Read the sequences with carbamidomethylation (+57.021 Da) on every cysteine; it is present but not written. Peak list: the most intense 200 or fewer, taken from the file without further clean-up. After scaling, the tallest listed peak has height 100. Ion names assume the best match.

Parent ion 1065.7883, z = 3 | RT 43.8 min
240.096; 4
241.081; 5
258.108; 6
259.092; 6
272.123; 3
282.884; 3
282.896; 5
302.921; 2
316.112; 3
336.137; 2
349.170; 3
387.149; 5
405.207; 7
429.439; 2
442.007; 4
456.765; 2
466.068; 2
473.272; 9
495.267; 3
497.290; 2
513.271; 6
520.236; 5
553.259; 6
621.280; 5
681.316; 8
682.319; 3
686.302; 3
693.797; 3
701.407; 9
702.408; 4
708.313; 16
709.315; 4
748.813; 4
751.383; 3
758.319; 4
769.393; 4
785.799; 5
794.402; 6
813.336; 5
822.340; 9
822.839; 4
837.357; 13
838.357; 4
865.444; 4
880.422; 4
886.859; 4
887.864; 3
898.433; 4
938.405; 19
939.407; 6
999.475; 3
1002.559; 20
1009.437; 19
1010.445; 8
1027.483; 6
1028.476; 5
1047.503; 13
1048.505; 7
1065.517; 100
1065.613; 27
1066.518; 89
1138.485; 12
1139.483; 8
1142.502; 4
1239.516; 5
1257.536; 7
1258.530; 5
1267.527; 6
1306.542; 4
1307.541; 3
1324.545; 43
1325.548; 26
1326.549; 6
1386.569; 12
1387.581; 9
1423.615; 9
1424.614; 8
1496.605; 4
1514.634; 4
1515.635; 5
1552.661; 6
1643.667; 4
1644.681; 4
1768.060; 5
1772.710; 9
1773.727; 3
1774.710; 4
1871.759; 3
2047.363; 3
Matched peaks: 405.207 [y3 +TER], 520.236 [y4 +D], 621.280 [y5 +T], 708.313 [y6 +S], 837.357 [y7 +E], 938.405 [y8 +T], 1009.437 [y9 +A], 1138.485 [y10 +E], 1267.527 [y11 +E], 1324.545 [y12 +G], 1423.615 [y13 +V], 1552.661 [y14 +E], 513.271 [b4], 769.393 [b6 +QQ], 898.433 [b7 +E], 1027.483 [b8 +E], 1142.502 [b9 +D], 1257.536 [b10 +D], 1386.569 [b11 +E], 693.797 [b11 2+], 1514.634 [b12 +Q], 1643.667 [b13 +E], 822.340 [b13 2+], 1772.710 [b14 +E], 886.859 [b14 2+], 1871.759 [b15 +V], 1306.542 [y12-H2O], 495.267 [b4-H2O], 751.383 [b6-H2O], 880.422 [b7-H2O], 1239.516 [b10-H2O], 1496.605 [b12-H2O], 748.813 [b12-H2O 2+], 813.336 [b13-H2O 2+], 999.475 [a8], 240.096 [internal-QE-H2O], 241.081 [internal-EE-H2O], 258.108 [internal-QE], 259.092 [internal-EE], 316.112 [internal-GEE], 387.149 [internal-QEE], 709.315 [y6 iso1], 822.839 [b13 2+ iso1], 838.357 [y7 iso1], 939.407 [y8 iso1], 1010.445 [y9 iso1], 1139.483 [y10 iso1], 1258.530 [b10 iso1], 1307.541 [y12-H2O iso1], 1325.548 [y12 iso1], 1326.549 [y12 iso2], 1387.581 [b11 iso1], 1424.614 [y13 iso1], 1515.635 [b12 iso1], 1644.681 [b13 iso1], 1773.727 [b14 iso1]
What it could be:
- EVQRQQEEDDEQEEVGEEATESTDTER (prob. 85%)
PTMs: none; Molecular formula: C124H195N37O62; Matched intensity: 53%; Cleavages seen: 20 of 26; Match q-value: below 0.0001; From protein: Myotubularin related protein 6 (MTMR6, A0A671WC50); Protein positions: 596-622; Organism: Sparus aurata; Measured neutral mass: 3194.343 Da

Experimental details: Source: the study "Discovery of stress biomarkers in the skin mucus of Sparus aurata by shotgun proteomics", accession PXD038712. The sample comes from Sparus aurata. The sample: material: skin mucus; treatment: hypoxia. Digestion of the proteins employed trypsin. Spectrometer: Q Exactive.